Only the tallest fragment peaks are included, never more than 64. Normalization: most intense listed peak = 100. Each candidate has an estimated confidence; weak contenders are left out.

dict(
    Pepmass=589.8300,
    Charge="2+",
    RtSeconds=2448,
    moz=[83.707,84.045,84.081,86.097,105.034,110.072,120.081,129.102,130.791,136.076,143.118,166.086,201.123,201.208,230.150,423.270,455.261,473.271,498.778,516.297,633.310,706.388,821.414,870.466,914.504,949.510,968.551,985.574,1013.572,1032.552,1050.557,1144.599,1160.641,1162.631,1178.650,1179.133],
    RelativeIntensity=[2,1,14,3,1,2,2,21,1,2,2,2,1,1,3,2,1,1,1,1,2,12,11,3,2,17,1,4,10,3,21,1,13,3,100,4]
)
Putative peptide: KTKDGVREVF
Match confidence: high, 99%
Runners-up: none in contention
Mods: none; Calculated mass: 1177.6455 Da; Error: -0.1 ppm; Explained intensity: 76%; Bonds covered: 6 of 9; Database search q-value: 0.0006; Protein: Transforming protein RhoA (RHOA, P61586); Measured neutral mass: 1177.645 Da; Order taken from the database: G5-E8
Labelled peaks:
84.045: immonium E-18
84.081: immonium K-17
120.081: immonium F
166.086: y1
230.150: b2
455.261: b4-18
473.271: b4
498.778: b9-17^2
706.388: y6
821.414: y7
914.504: b8
949.510: y8
985.574: a9
1013.572: b9
1032.552: y9-18
1050.557: y9
1178.650: p

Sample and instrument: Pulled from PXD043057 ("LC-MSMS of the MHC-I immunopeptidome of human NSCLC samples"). The analysed material came from Homo sapiens. The sample: material: lung tumor tissue; clinical group: non-small cell lung carcinoma; extract: MHC class I immunoprecipitation (W6/32), eluted peptides. The peptides under study were measured in the absence of a protease digestion step. Instrument | orbitrap.